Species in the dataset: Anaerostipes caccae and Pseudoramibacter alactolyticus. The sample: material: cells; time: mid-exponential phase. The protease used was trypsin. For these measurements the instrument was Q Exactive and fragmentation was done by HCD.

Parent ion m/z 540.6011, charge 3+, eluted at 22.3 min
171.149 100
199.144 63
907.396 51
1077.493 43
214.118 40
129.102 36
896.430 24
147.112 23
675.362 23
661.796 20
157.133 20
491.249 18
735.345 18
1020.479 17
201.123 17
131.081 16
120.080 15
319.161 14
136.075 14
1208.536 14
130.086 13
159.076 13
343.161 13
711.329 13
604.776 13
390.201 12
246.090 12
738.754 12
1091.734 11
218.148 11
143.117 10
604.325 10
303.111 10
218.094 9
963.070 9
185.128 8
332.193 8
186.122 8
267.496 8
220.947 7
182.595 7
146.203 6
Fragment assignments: y(1) 147.11; y(2) 218.15; y(3) 332.19; y(6) 735.35; y(8) 907.40; y(9) 1020.48; y(10) 1077.49; y(11) 1208.54; y(11)++ 604.78; y(12)++ 661.80; y(13)++ 711.33; b(2) 199.14; y(1)-H2O 129.10; y(1)-NH3 130.09; y(2)-NH3 201.12; a(2) 171.15; int. VN-CO 186.12; int. VN 214.12; int. NM-CO 218.09; int. NM 246.09; int. NMG 303.11; int. GLGD 343.16
Plausible peptides:
- VVVNMGLGDC[Carbamidomethyl]KDNAK: very high
Modified residues: carbamidomethylation on C10; Formula: C66H114N20O23S2; Theoretical neutral mass: 1618.7807 Da; Precursor error: +0.5 ppm; Matched intensity: 68%; Bonds covered: 10 of 14; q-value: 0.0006; From protein: Large ribosomal subunit protein uL5 (rplE, E6MHL4); Organism: Pseudoramibacter alactolyticus; Observed mass: 1618.781 Da; Order taken from the database: G8-D9, C10-D12